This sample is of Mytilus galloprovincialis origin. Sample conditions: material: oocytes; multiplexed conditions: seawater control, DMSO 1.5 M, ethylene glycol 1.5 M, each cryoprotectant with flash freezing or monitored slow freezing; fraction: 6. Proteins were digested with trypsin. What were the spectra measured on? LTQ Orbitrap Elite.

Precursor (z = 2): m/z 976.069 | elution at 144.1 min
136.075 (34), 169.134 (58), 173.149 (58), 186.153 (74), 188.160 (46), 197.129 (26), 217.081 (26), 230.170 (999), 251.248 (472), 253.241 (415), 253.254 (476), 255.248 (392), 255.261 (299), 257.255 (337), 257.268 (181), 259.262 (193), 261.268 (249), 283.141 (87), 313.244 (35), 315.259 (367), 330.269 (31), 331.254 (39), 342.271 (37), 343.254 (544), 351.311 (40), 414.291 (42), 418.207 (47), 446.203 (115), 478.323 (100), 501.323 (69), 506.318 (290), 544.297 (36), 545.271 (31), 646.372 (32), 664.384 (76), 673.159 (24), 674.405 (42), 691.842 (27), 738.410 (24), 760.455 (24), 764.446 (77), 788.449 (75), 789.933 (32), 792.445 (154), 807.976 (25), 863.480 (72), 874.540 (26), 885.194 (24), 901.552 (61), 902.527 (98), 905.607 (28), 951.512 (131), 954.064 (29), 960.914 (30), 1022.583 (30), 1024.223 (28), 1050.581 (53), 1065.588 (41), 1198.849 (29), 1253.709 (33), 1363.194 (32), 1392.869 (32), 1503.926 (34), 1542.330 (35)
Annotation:
136.08  Y immonium
230.17  tag ion
283.14  internal-PAN
315.26  a1
343.25  b1
446.20  internal-YPAN
478.32  a2
506.32  b2
544.30  y5
545.27  internal-PANYV
674.41  b4
760.46  a5
788.45  b5
901.55  y6
902.53  internal-PANYVK(+229.16)
951.51  b6
1022.58  a7
1050.58  b7
Peptide candidates:
  (+229.16)-LYPANYVK(+229.16)PVSEL, probability 0.99
Mods: a TMT 6/10/11-plex tag on the N-terminus and a TMT 6/10/11-plex tag on K8
Molecular formula: C87[13C]8H149N17[15N]2O24
Calculated mass: 1950.1232 Da
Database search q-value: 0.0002
Protein: Protein kinase C and casein kinase substrate in neurons protein (MGAL_10B024475, A0A8B6CA66)
Protein positions: 569-581
Organism: Mytilus galloprovincialis